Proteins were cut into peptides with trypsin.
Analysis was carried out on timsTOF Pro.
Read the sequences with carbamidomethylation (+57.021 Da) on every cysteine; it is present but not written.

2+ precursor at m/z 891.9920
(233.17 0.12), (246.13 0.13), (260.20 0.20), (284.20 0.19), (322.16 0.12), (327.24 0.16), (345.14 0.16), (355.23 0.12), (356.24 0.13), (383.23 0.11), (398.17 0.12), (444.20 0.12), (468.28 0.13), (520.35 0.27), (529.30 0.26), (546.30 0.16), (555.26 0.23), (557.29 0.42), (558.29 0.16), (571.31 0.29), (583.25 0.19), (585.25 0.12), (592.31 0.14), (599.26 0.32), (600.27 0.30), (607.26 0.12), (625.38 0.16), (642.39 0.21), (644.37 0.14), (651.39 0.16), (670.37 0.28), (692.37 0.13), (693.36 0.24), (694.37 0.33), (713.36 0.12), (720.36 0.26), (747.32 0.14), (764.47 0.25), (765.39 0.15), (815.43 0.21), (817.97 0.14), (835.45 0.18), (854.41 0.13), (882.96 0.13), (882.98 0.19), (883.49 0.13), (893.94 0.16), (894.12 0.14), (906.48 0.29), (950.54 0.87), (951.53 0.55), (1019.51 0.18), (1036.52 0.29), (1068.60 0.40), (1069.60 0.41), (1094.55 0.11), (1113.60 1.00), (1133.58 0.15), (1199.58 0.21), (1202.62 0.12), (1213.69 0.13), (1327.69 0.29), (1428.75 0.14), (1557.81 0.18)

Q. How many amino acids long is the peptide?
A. 16 amino acid residues.

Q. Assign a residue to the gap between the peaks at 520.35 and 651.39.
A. Difference 131.04, in line with methionine (M) (residue mass 131.04).

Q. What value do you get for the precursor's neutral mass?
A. Computed: 1781.969 Da. Method: (m/z − 1.00728) × 2.

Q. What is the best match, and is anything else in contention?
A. {"ILGATDVYGELMFLIK": "99%"}

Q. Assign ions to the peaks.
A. y2 = 260.20; b3 = 284.20; a4 = 327.24; internal-GATD = 345.14; b4 = 355.23; y4 = 520.35; y9++ = 557.29; b6 = 571.31; y5 = 651.39; b7 = 670.37; y6 = 764.47; b8-H2O = 815.43; y15++ = 835.45; prec-H2O++ = 882.98; prec-NH3++ = 883.49; y8 = 950.54; b10 = 1019.51; y9 = 1113.60; y11 = 1327.69; y12 = 1428.75

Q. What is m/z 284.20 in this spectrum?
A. Identity of m/z 284.20: b3 - the first 3 residues (ILG), charge 1+.